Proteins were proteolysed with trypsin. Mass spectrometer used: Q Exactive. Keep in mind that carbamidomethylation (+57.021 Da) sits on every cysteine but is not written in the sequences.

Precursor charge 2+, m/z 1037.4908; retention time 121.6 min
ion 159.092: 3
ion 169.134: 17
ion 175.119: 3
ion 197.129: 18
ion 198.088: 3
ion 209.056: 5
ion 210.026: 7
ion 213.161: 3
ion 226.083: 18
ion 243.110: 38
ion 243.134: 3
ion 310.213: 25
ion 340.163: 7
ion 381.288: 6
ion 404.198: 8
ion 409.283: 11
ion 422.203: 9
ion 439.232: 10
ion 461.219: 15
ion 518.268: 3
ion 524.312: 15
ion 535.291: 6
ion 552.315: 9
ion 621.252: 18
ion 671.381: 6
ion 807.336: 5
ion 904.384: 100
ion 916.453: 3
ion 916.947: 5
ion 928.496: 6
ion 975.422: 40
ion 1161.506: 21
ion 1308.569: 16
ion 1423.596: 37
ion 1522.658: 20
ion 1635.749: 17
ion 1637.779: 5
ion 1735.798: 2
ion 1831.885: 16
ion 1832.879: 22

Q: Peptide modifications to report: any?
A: None to report.

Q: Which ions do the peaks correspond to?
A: 904.384 [y7], 975.422 [y8], 243.110 [b2], 1423.596 [y11], 310.213 [int PVL], 1832.879 [y15 M+1], 1161.506 [y9], 1522.658 [y12], 226.083 [b2-NH3], 197.129 [int PV], 621.252 [y5], 1635.749 [y13], 169.134 [int PV-CO], 1831.885 [y15], 1308.569 [y10], 461.219 [y4], 524.312 [int PVLVD], 409.283 [int PVLV], 439.232 [b4], 422.203 [b4-NH3], 552.315 [b5], 404.198 [y3], 340.163 [b3], 535.291 [b5-NH3], 671.381 [int PVLVDF], 807.336 [y6], 159.092 [Imm-W], 213.161 [int VL]

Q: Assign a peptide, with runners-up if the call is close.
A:
- NQPVLVDFWAPWCGPCK (very high)

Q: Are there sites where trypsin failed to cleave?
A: Missed sites: 0.

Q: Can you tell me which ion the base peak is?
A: The signal at m/z 904.384 is annotated y7: the last 7 residues (PWCGPCK), charge 1+.